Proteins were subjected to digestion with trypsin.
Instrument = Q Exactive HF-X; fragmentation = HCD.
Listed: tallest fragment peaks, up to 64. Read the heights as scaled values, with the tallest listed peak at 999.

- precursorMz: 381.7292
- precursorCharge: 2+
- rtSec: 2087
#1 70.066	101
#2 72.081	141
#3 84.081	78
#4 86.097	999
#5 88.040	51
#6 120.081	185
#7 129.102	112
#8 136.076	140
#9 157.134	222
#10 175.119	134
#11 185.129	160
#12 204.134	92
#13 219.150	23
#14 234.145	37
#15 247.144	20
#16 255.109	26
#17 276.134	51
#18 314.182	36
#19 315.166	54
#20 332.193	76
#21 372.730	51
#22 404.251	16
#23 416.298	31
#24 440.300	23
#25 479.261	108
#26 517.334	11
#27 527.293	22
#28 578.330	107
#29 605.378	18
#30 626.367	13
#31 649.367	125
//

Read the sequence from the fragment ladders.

Since the precursor at m/z 381.7292 has charge 2+, its neutral mass is 761.444 Da.

The y-ion series, read from the C-terminus, with a start of 19.018 (water plus a proton):
y2 204.134: +185.116 = a gap that could be G + K
y3 332.193: +128.059 = Q
y4 479.261: +147.068 = F
y5 578.330: +99.069 = V
y6 649.367: +71.037 = A
From the last y ion to the intact peptide (MH+): 113.08 = L/I

Combined: LAVFQ(185.116 Da). These steps give only the mass of each gap. L stands for leucine or isoleucine, which have the same mass.

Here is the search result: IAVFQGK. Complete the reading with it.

Gap 185.116 -> GK (185.116)
The peptide's calculated mass is 761.444 Da.

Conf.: high, 99%
Labelled peaks: Imm-V = 72.081 | Imm-K-NH3 = 84.081 | Imm-L/I = 86.097 | Imm-F = 120.081 | y1-H2O+ = 129.102 | a2+ = 157.134 | b2+ = 185.129 | y2+ = 204.134 | internal-VF-CO = 219.150 | internal-VF = 247.144 | internal-FQ = 276.134 | y3-H2O+ = 314.182 | y3-NH3+ = 315.166 | y3+ = 332.193 | y4+ = 479.261 | y5+ = 578.330 | y6+ = 649.367